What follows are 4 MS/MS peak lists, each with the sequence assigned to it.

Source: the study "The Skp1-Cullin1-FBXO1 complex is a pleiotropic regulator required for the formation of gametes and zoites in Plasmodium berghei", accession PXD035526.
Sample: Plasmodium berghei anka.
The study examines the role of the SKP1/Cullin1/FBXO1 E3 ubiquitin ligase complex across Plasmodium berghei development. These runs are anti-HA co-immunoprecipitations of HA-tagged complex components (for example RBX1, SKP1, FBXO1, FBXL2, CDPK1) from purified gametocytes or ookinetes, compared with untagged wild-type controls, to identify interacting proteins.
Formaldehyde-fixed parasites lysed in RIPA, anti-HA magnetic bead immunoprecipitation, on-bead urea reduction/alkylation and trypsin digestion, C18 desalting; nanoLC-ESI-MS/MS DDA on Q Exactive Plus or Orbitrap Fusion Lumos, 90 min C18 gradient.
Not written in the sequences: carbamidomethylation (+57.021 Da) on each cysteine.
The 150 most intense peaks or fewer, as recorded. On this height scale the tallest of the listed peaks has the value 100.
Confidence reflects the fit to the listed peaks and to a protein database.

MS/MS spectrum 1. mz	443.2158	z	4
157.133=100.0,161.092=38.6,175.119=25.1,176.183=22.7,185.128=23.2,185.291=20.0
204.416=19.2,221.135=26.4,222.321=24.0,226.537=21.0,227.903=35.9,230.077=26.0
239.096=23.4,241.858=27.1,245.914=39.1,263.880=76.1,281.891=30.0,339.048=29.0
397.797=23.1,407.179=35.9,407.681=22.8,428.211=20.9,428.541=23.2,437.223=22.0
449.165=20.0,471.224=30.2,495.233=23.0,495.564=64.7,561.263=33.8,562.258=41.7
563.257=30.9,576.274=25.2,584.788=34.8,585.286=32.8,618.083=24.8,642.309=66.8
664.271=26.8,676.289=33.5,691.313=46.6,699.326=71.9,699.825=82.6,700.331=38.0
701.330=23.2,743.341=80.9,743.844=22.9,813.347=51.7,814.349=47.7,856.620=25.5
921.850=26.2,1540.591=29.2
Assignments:
- 157.133: a2
- 175.119: y1
- 185.128: b2
- 407.179: y6^2
- 407.681: y6^2+i
- 428.541: y10^3
- 471.224: y7^2
- 495.233: internal NKHD
- 495.564: y12^3
- 561.263: y4
- 576.274: y9-NH3^2
- 584.788: y9^2
- 585.286: y9^2+i
- 642.309: y10^2
- 676.289: y5
- 699.326: y11^2
- 699.825: y11^2+i
- 700.331: y11^2+2i
- 813.347: y6
- 814.349: y6+i
Peptide candidates:
* ALTSNN[Deamidated]LNKHDEQER (confidence 85%)
* ALTSN[Deamidated]NLNKHDEQER (confidence 10%)
Mods: deamidation on N6
Precursor neutral mass: 1768.834 Da

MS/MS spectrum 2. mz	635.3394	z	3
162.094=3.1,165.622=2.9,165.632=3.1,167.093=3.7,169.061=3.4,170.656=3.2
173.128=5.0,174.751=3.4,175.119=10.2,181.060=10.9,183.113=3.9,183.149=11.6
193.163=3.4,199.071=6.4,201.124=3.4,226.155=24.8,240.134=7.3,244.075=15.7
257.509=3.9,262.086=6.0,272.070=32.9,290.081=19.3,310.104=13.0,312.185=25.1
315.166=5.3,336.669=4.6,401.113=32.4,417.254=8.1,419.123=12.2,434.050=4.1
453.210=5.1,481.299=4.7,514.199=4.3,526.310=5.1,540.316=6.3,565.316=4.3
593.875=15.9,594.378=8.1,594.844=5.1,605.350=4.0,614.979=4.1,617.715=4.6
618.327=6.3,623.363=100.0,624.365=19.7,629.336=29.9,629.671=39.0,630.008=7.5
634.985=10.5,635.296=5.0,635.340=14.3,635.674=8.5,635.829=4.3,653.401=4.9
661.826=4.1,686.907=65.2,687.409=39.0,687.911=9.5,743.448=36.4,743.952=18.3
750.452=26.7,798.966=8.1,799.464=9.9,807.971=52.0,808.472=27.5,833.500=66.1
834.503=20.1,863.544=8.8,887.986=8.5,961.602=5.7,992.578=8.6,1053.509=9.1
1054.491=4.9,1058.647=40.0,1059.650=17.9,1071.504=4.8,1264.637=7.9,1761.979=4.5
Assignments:
- 175.119: y1
- 226.155: internal KP
- 262.086: a2
- 272.070: b2-H2O
- 290.081: b2
- 312.185: y5^2
- 315.166: internal GEK
- 401.113: b3-H2O
- 417.254: y7^2
- 419.123: b3
- 481.299: y8^2
- 514.199: b4-H2O
- 526.310: y4
- 593.875: y10^2
- 594.378: y10^2+i
- 605.350: y5-H2O
- 623.363: y5
- 624.365: y5+i
- 629.336: parent-H2O^3
- 629.671: parent-NH3^3
- 630.008: parent-NH3^3+i
- 635.340: parent^3
- 635.674: parent^3+i
- 686.907: y12^2
- 687.409: y12^2+i
- 687.911: y12^2+2i
- 743.448: y13^2
- 743.952: y13^2+i
- 798.966: y14-H2O^2
- 799.464: y14-NH3^2
- 807.971: y14^2
- 808.472: y14^2+i
- 833.500: y7
- 834.503: y7+i
- 887.986: y15^2
- 961.602: y8
- 1053.509: b9-H2O
- 1054.491: b9-NH3
- 1058.647: y9
- 1059.650: y9+i
Peptide candidates:
* ECEIGEKPKPIPTHLR (confidence 99%)
Mods: only the fixed ones
Precursor neutral mass: 1902.996 Da

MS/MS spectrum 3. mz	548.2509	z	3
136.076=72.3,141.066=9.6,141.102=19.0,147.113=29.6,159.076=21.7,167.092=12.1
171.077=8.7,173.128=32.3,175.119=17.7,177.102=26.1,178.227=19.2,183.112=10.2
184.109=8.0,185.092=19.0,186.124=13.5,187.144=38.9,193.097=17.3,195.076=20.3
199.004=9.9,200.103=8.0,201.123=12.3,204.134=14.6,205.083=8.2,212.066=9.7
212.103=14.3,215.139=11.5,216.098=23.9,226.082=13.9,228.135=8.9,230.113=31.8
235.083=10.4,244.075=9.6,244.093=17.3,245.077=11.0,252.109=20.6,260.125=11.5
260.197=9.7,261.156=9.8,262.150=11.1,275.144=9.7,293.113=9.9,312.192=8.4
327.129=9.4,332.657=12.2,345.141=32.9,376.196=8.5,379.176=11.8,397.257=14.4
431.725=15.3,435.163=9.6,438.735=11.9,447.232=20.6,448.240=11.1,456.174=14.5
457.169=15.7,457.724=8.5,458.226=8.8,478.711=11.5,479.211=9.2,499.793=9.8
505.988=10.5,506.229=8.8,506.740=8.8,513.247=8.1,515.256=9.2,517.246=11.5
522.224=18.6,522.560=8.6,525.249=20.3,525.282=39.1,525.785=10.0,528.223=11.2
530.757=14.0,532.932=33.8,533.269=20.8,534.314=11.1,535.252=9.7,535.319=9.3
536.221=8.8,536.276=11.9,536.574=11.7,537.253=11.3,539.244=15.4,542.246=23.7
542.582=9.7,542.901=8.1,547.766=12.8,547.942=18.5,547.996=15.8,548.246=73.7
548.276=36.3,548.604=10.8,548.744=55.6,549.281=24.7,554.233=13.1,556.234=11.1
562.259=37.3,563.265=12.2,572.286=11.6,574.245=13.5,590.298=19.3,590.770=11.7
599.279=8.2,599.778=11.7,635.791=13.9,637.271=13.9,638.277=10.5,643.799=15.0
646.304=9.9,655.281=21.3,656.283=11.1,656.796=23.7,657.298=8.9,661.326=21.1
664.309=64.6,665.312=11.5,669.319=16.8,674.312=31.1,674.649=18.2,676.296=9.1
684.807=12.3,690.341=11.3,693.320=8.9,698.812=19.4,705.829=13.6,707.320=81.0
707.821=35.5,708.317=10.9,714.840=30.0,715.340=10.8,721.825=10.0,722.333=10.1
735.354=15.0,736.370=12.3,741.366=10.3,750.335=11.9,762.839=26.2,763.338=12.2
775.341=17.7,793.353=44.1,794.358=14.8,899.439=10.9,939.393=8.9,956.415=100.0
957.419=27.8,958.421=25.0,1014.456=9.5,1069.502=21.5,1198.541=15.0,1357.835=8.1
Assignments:
- 136.076: imm(Y)
- 147.113: y1
- 212.103: b2-H2O
- 230.113: b2
- 275.144: y4^2
- 327.129: internal TNE-H2O
- 332.657: y5^2
- 345.141: internal TNE
- 458.226: internal TNEI
- 478.711: y7^2
- 479.211: y7^2+i
- 535.252: y8^2
- 542.246: parent-H2O^3
- 542.582: parent-H2O^3+i
- 548.246: parent^3
- 556.234: b5-H2O
- 574.245: b5
- 590.770: y9-H2O^2
- 599.778: y9^2
- 656.796: y10^2
- 657.298: y10^2+i
- 664.309: y5
- 665.312: y5+i
- 669.319: b6-H2O
- 698.812: y11-NH3^2
- 707.320: y11^2
- 707.821: y11^2+i
- 708.317: y11^2+2i
- 762.839: y12-NH3^2
- 763.338: y12-NH3^2+i
- 775.341: y6-H2O
- 793.353: y6
- 794.358: y6+i
- 939.393: y7-NH3
- 956.415: y7
- 957.419: y7+i
- 958.421: y7+2i
- 1069.502: y8
- 1198.541: y9
Peptide candidates:
* TQTNEIYEN[Deamidated]CNKK (confidence 90%)
* TQTNEIYENCN[Deamidated]KK (confidence 10%)
Mods: deamidation on N9
Precursor neutral mass: 1641.731 Da

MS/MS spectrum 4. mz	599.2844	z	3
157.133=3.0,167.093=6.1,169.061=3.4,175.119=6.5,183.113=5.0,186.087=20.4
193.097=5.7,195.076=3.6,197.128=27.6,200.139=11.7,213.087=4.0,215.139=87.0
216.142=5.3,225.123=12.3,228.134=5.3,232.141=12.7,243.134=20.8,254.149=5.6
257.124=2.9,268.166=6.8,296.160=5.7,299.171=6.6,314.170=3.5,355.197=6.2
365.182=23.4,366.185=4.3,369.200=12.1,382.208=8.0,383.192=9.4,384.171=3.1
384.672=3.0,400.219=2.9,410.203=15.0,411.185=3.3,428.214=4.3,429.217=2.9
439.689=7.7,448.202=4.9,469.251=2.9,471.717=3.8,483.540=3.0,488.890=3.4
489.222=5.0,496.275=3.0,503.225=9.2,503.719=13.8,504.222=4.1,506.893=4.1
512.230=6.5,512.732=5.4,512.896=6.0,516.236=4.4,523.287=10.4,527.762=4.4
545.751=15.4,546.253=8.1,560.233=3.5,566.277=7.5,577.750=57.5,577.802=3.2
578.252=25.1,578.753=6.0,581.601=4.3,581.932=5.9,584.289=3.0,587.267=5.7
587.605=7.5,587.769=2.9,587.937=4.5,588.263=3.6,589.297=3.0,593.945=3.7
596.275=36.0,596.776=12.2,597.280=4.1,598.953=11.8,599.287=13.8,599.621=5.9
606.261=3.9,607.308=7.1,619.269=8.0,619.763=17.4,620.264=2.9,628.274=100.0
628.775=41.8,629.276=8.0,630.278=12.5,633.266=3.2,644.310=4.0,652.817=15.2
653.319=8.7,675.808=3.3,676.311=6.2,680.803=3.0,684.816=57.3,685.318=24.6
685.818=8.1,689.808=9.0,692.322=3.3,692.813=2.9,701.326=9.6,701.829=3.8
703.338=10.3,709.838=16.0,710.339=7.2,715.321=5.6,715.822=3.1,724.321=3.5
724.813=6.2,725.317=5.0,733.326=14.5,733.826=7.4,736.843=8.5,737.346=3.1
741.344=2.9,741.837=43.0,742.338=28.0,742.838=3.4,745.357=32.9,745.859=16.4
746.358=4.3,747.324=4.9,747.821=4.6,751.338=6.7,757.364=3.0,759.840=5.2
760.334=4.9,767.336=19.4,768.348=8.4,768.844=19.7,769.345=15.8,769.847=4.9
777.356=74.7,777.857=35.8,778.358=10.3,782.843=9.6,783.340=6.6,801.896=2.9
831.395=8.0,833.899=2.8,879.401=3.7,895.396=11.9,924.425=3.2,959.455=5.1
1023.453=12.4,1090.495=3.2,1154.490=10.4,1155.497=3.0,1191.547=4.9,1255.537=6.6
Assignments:
- 175.119: y1
- 186.087: internal AN
- 200.139: internal NL-CO
- 215.139: a2
- 216.142: a2+i
- 225.123: b2-H2O
- 228.134: internal NL
- 232.141: y2
- 243.134: b2
- 257.124: internal QQ
- 296.160: b3-H2O
- 299.171: internal LAN
- 314.170: b3
- 369.200: y3
- 384.171: y6^2
- 384.672: y6^2+i
- 400.219: a4
- 410.203: b4-H2O
- 411.185: b4-NH3
- 428.214: b4
- 439.689: y7-NH3^2
- 448.202: y7^2
- 503.719: y8-NH3^2
- 504.222: y8-NH3^2+i
- 512.230: y8^2
- 512.732: y8^2+i
- 516.236: y4
- 523.287: b5-H2O
- 545.751: y9-CH4SO^2
- 546.253: y9-CH4SO^2+i
- 566.277: y5-CH4SO
- 577.750: y9^2
- 578.252: y9^2+i
- 578.753: y9^2+2i
- 596.275: y10-CH4SO^2
- 596.776: y10-CH4SO^2+i
- 597.280: y10-CH4SO^2+2i
- 599.287: parent^3
- 599.621: parent^3+i
- 619.269: y10-H2O^2
- 619.763: y10-NH3^2
- 620.264: y10-NH3^2+i
- 628.274: y10^2
- 628.775: y10^2+i
- 629.276: y10^2+2i
- 630.278: y5
- 652.817: y11-CH4SO^2
- 653.319: y11-CH4SO^2+i
- 675.808: y11-H2O^2
- 684.816: y11^2
- 685.318: y11^2+i
- 685.818: y11^2+2i
- 703.338: y6-CH4SO
- 709.838: y12-CH4SO^2
- 710.339: y12-CH4SO^2+i
- 733.326: y12-NH3^2
- 733.826: y12-NH3^2+i
- 741.837: y12^2
- 742.338: y12^2+i
- 742.838: y12^2+2i
- 745.357: y13-CH4SO^2
- 745.859: y13-CH4SO^2+i
- 746.358: y13-CH4SO^2+2i
- 767.336: y6
- 768.348: y6+i
- 768.844: y13-NH3^2
- 769.345: y13-NH3^2+i
- 769.847: y13-NH3^2+2i
- 777.356: y13^2
- 777.857: y13^2+i
- 778.358: y13^2+2i
- 801.896: y14-CH4SO^2
- 831.395: y7-CH4SO
- 833.899: y14^2
- 895.396: y7
- 959.455: y8-CH4SO
- 1023.453: y8
- 1090.495: y9-CH4SO
- 1154.490: y9
- 1155.497: y9+i
- 1191.547: y10-CH4SO
- 1255.537: y10
Peptide candidates:
* ELANLTMQQHNM[Oxidation]HGR (confidence 99%)
Mods: oxidation on M12
Precursor neutral mass: 1794.831 Da